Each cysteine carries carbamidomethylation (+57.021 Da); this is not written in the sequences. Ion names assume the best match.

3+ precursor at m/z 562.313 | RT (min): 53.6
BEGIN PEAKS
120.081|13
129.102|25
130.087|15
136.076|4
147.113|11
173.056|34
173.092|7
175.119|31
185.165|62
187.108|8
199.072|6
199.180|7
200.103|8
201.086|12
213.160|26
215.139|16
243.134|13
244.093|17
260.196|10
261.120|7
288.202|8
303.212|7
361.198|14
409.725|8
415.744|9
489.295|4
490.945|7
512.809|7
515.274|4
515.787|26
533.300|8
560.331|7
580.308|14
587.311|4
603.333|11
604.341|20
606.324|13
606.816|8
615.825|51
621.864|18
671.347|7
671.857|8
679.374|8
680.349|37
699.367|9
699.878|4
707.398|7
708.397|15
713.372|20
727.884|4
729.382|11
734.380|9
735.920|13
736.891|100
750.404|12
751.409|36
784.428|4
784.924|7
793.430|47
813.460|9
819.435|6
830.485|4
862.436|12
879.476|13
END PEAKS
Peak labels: y1 +R at 175.119, y7 at 830.485, y7²⁺ at 415.744, y9²⁺ +AE at 515.787, y10²⁺ +E at 580.308, y11²⁺ +A at 615.825, y12²⁺ +E at 680.349, y13²⁺ +L at 736.891, y14²⁺ +I at 793.430, b2 +VI at 213.160, y7-NH3 at 813.460, y11-H2O²⁺ at 606.816, y12-H2O²⁺ at 671.347, y13-H2O²⁺ at 727.884, y14-H2O²⁺ at 784.428, y14-NH3²⁺ at 784.924, b7-H2O at 708.397, a2 at 185.165, EA-CO internal at 173.092, EA internal at 201.086, LE-CO internal at 215.139, LE internal at 243.134
What it could be:
1) VILEAEAESEAIRVR [very high, 99%]
Chemical formula: C72H125N21O25; Theoretical neutral mass: 1683.9155 Da; Explained intensity: 52%; Organism: Dreissena polymorpha; Order not shown by the fragments: A7-E8, S9-V14

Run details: The biological source of the sample is Dreissena polymorpha. Proteins were proteolysed with trypsin. The mass spectrometer was Q Exactive.